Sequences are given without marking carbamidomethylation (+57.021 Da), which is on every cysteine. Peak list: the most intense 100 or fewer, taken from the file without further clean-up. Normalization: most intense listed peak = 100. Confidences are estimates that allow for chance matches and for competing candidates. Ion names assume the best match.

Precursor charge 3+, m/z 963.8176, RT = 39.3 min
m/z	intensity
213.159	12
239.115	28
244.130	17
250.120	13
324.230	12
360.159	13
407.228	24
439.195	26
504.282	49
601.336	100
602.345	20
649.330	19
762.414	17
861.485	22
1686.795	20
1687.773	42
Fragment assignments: y3 +PYK = 407.228, y4 +P = 504.282, y5 +P = 601.336, y16 = 1686.795, b2 +HT = 239.115, b4 +EA = 439.195, b6 +PL = 649.330, b7 +L = 762.414, b8 +V = 861.485, y4-NH3++ = 244.130, internal LV = 213.159, internal PLL = 324.230, internal VME = 360.159, y5 13C = 602.345
Proposed sequence: HTEAPLLVVDKPVMEDSEGPGSPPPYK
P(correct): 90%
Calculated mass: 2888.4266 Da
Mass error: +1.5 ppm
Share of listed intensity explained: 87%
Backbone bonds with an ion: 9 of 26
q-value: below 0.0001
From protein: Inactive tyrosine-protein kinase 7 (Ptk7, Q8BKG3)
Position in protein: 666-692
Neutral mass: 2888.431 Da
Residues the ladder does not order: H1-T2, E3-A4, P5-L6, V9-K11, P12-S22, P25-K27

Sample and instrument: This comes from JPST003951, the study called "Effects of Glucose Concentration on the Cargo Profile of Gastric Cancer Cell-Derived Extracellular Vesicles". Source species: Mus musculus. Sample details: strain: GAN-KP gastric cancer cells; material: extracellular vesicles from conditioned medium. Peptides were generated by digestion with trypsin. Instrument used: Q Exactive.